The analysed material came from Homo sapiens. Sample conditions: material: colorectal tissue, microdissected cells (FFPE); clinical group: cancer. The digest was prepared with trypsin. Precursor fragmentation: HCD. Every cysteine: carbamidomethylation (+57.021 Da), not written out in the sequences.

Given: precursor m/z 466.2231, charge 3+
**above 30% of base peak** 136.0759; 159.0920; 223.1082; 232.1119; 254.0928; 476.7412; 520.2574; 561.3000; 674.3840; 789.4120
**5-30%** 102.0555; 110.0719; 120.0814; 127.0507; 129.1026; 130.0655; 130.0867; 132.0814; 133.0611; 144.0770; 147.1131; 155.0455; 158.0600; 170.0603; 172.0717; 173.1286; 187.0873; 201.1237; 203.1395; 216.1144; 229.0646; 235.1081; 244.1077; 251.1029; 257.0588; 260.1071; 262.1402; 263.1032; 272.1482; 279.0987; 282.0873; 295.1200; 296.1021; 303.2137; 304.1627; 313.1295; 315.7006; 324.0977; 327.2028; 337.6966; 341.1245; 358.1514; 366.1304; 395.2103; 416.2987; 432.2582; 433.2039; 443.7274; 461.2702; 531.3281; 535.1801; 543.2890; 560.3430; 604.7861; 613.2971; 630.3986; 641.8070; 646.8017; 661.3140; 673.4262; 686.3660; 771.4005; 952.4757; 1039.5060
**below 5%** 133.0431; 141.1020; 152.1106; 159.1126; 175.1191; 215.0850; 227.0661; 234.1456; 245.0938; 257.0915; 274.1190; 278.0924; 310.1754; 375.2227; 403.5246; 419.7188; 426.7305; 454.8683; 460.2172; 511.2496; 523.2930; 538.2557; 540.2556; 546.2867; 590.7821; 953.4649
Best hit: NGWSYDIEERK - confident, 99%
PTMs: none
Formula: C61H89N17O21
Theoretical neutral mass: 1395.6419 Da
Mass error: +4.0 ppm
Matched intensity: 59%
Bond coverage: 10 of 10
Protein match: NADH dehydrogenase [ubiquinone] iron-sulfur protein 4, mitochondrial (NDUFS4, O43181)
Explained peaks: {"147.1131": "y1+", "303.2137": "y2+", "152.1106": "y2++", "432.2582": "y3+", "561.3000": "y4+", "674.3840": "y5+", "337.6966": "y5++", "789.4120": "y6+", "395.2103": "y6++", "952.4757": "y7+", "476.7412": "y7++", "1039.5060": "y8+", "520.2574": "y8++", "613.2971": "y9++", "641.8070": "y10++", "172.0717": "b2+", "358.1514": "b3+", "129.1026": "y1-H2O+", "130.0867": "y1-NH3+", "543.2890": "y4-H2O+", "272.1482": "y4-H2O++", "771.4005": "y6-H2O+", "511.2496": "y8-H2O++", "604.7861": "y9-NH3++", "155.0455": "b2-NH3+", "341.1245": "b3-NH3+", "144.0770": "a2+", "460.2172": "parent-H2O+++", "216.1144": "internal-GW-CO", "223.1082": "internal-SY-CO", "244.1077": "internal-GW", "251.1029": "internal-SY", "274.1190": "internal-WS", "279.0987": "internal-YD", "366.1304": "internal-SYD", "102.0555": "E immonium", "136.0759": "Y immonium", "159.0920": "W immonium"}